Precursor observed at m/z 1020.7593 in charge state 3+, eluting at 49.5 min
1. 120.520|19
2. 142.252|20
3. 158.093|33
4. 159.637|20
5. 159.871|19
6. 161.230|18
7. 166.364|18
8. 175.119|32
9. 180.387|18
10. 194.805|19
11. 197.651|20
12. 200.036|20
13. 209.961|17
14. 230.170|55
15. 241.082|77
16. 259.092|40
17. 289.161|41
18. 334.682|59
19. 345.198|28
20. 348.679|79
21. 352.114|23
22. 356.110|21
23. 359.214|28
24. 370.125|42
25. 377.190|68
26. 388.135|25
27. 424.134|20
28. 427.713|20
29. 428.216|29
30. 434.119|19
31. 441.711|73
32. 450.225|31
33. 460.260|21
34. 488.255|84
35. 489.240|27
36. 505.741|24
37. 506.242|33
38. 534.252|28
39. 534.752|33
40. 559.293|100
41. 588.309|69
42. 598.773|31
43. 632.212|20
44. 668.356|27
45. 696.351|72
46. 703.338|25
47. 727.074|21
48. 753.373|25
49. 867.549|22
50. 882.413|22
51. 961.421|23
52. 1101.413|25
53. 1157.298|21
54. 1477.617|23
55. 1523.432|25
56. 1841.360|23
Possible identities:
1) [TMT6plex]-EEAHGEQGEEEEEEEEEEDVAENR - near certain
Mods: a TMT 6/10/11-plex tag on the N-terminus
Molecular formula: C118[13C]4H183N32[15N]O59
Error: +4.0 ppm
Share of listed intensity explained: 64%
Backbone bonds with an ion: 15 of 23
Protein: Nischarin (Nisch, Q80TM9)
Taxon: Mus musculus
Precursor neutral mass: 3059.256 Da
Order not shown by the fragments: A21-E22
Labelled peaks:
1. 120.520|19 unknown
2. 142.252|20 unknown
3. 158.093|33 y1-NH3
4. 159.637|20 unknown
5. 159.871|19 unknown
6. 161.230|18 unknown
7. 166.364|18 unknown
8. 175.119|32 y1
9. 180.387|18 unknown
10. 194.805|19 unknown
11. 197.651|20 unknown
12. 200.036|20 unknown
13. 209.961|17 unknown
14. 230.170|55 whole tag
15. 241.082|77 int. EE-H2O
16. 259.092|40 int. EE
17. 289.161|41 y2
18. 334.682|59 unknown
19. 345.198|28 unknown
20. 348.679|79 b4^2
21. 352.114|23 unknown
22. 356.110|21 unknown
23. 359.214|28 b1
24. 370.125|42 int. EEE-H2O
25. 377.190|68 b5^2
26. 388.135|25 int. EEE
27. 424.134|20 unknown
28. 427.713|20 unknown
29. 428.216|29 unknown
30. 434.119|19 unknown
31. 441.711|73 b6^2
32. 450.225|31 unknown
33. 460.260|21 a2
34. 488.255|84 b2
35. 489.240|27 y4
36. 505.741|24 b7^2
37. 506.242|33 unknown
38. 534.252|28 b8^2
39. 534.752|33 b8^2 13C
40. 559.293|100 b3
41. 588.309|69 y5
42. 598.773|31 b9^2
43. 632.212|20 unknown
44. 668.356|27 a4
45. 696.351|72 b4
46. 703.338|25 y6
47. 727.074|21 unknown
48. 753.373|25 b5
49. 867.549|22 unknown
50. 882.413|22 b6
51. 961.421|23 y8
52. 1101.413|25 unknown
53. 1157.298|21 unknown
54. 1477.617|23 unknown
55. 1523.432|25 unknown
56. 1841.360|23 unknown

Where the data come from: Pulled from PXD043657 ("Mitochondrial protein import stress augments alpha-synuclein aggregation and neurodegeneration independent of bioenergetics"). Source organism: Mus musculus. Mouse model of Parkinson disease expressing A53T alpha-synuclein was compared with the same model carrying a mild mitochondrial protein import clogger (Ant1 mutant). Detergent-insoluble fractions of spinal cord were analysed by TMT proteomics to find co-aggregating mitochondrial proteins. Experimental condition: material: spinal cord, Triton X-100 insoluble fraction; extract: 0.5% Triton X-100 insoluble fraction. enzyme=trypsin. The peptides were measured on Orbitrap Fusion Lumos.